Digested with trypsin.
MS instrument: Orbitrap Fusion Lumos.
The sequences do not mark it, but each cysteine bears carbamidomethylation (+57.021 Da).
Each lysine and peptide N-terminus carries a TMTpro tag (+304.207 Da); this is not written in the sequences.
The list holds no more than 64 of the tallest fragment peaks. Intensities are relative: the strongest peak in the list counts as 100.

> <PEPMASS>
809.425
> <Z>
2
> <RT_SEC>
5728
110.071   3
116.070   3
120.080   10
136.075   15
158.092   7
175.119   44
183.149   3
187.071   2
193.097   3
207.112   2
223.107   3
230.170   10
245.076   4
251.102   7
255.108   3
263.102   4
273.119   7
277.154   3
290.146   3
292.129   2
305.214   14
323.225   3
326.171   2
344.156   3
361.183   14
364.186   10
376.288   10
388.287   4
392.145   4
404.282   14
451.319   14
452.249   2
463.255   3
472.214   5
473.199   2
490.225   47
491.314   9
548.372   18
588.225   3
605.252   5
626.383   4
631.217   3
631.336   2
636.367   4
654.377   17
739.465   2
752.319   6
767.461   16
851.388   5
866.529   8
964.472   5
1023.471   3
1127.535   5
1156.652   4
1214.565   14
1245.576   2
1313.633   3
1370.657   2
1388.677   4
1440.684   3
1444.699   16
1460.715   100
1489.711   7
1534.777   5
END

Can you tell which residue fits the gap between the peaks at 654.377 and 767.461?
The residue mass of leucine or isoleucine (L/I) is 113.084, which matches the gap of 113.084.

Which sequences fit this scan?
VSYLVFDEADR
Estimated probability: 99%

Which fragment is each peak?
120.08,Imm-F
136.08,Imm-Y
158.09,y_1-NH3+
175.12,y_1+
187.07,int AD
223.11,int SY-CO
245.08,int DE
251.10,int SY
263.10,int FD
273.12,y_2-NH3+
277.15,int YL
290.15,y_2+
305.21,cleaved tag
344.16,y_3-NH3+
361.18,y_3+
364.19,int SYL
376.29,a_1+
392.15,int FDE
404.28,b_1+
463.26,int SYLV
472.21,y_4-H2O+
473.20,y_4-NH3+
490.23,y_4+
491.31,b_2+
588.23,y_5-NH3+
605.25,y_5+
626.38,a_3+
636.37,b_3-H2O+
654.38,b_3+
739.47,a_4+
752.32,y_6+
767.46,b_4+
851.39,y_7+
866.53,b_5+
964.47,y_8+
1127.54,y_9+
1214.57,y_10+

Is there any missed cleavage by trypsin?
No.

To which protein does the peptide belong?
ATP-dependent RNA helicase DDX42 (Ddx42, Q810A7), residues 401 to 411.

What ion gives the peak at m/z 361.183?
You are looking at y_3+ at m/z 361.183, which corresponds to the last 3 residues (ADR), charge 1+.

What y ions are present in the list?
y1, y2, y3, y4, y5, y6, y7, y8, y9 and y10.